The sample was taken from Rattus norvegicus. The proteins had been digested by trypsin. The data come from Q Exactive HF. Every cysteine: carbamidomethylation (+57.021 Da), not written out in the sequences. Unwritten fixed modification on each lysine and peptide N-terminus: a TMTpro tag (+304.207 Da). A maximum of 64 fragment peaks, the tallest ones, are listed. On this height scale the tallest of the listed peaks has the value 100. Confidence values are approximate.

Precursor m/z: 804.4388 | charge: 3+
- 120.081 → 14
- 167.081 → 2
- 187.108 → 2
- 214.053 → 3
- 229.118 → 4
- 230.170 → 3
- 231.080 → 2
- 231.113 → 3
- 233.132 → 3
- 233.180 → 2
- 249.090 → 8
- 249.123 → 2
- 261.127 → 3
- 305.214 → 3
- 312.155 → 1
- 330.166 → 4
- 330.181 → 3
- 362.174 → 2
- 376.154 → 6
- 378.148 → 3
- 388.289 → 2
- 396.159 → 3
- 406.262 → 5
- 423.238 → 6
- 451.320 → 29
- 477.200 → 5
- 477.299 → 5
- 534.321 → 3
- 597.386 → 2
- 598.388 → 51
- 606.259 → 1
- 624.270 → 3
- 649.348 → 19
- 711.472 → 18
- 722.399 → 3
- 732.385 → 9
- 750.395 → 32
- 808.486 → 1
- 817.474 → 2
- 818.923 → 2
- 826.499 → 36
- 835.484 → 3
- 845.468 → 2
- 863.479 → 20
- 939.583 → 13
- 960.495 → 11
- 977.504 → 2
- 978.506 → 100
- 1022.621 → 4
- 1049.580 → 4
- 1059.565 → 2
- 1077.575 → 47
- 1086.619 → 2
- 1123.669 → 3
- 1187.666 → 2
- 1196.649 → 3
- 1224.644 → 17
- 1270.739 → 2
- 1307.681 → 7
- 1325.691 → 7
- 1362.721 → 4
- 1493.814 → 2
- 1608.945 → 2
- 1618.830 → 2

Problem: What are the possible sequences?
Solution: TAGDTLDVFTM[Oxidation]IDIFK
Probability: 99%

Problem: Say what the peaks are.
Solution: y1 (451.320), y2 (598.388), y3 (711.472), y4 (826.499), y5 (939.583), y6 (1086.619), y7 (1187.666), b1 (406.262), b2 (477.299), b3 (534.321), b4 (649.348), b5 (750.395), b6 (863.479), b7 (978.506), b8 (1077.575), b9 (1224.644), b10 (1325.691), y4-H2O (808.486), y6-CH4SO (1022.621), y7-CH4SO (1123.669), y8-CH4SO (1270.739), b5-H2O (732.385), b6-H2O (845.468), b7-H2O (960.495), b8-H2O (1059.565), b10-H2O (1307.681), a5 (722.399), a6 (835.484), a8 (1049.580), a9 (1196.649), internal-LD (229.118), internal-TM[Oxidation]-H2O (231.080), internal-FT-H2O (231.113), internal-M[Oxidation]I-CO (233.132), internal-TM[Oxidation] (249.090), internal-FT (249.123), internal-M[Oxidation]I (261.127), internal-DTL-H2O (312.155), internal-DTL (330.166), internal-TM[Oxidation]I (362.174), internal-M[Oxidation]ID (376.154), internal-FTM[Oxidation]-H2O (378.148), internal-FTM[Oxidation] (396.159), internal-TM[Oxidation]ID (477.200), imm. F (120.081), whole tag (305.214)